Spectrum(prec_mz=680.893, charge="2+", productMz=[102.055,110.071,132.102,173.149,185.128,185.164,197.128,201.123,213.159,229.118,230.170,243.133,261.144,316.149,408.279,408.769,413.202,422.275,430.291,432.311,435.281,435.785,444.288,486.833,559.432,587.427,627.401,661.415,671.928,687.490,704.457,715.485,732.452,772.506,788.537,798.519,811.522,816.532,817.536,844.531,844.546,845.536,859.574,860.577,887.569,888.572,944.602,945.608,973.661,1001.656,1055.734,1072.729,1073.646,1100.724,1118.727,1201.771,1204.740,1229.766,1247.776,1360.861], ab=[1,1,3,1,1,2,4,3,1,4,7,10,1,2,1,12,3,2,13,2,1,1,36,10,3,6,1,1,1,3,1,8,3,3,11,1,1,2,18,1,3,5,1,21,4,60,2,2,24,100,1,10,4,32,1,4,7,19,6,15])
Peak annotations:
* 316.149 = y3
* 413.202 = y4
* 627.401 = b4
* 811.522 = b6
* 102.055 = immonium E
* 110.071 = immonium H
* 230.170 = whole tag
Suggested sequence: (+229.16)-VLANLAHPPAE (confidence 90%)
Modifications: a TMT 6/10/11-plex tag on the N-terminus; Matched intensity: 3%; Backbone bonds with an ion: 4 of 10; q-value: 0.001; Protein: Protein-tyrosine kinase 2-beta (PTK2B, Q14289); Protein's organism: Homo sapiens; Measured neutral mass: 1359.771 Da; Residues whose order the peaks leave open: V1-N4, L5-A6, P9-E11

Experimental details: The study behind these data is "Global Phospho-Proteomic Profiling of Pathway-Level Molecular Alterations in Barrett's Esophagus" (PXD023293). Sample from Homo sapiens. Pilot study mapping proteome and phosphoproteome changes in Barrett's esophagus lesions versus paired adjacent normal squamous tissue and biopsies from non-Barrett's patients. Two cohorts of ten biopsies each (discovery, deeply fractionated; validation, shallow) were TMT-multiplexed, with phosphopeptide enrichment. Protease used: trypsin. Instrument for these spectra: Q Exactive HF-X. Note that fragments of known charge are reported as if singly charged.